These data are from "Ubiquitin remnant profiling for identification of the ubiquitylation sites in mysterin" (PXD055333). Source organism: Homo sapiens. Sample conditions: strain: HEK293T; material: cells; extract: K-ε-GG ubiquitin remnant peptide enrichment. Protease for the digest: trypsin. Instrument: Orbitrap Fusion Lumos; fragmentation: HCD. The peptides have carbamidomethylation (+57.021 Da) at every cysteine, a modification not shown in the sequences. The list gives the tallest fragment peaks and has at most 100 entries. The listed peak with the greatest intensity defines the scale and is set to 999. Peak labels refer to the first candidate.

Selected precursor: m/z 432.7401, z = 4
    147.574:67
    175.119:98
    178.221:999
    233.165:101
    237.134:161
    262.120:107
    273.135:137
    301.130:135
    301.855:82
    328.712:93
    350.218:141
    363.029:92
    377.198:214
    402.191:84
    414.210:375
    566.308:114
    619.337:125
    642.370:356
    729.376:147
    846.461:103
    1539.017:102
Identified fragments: y1 at 175.119, y3 at 377.198, y4 at 619.337, y6 at 846.461, b2 at 237.134, b3 at 350.218
Call: VHILGSFQNIK(+114.04)MAR
Certainty: 90%
Lower-ranked matches: nothing close
Modified residues: a diglycine remnant of ubiquitin on K11
Chemical formula: C76H126N24O20S
Mass error: +0.7 ppm
Cleavages seen: 6 of 13
Protein match: RNA-binding protein PNO1 (PNO1, Q9NRX1)
Residues: 209-222
Species: Homo sapiens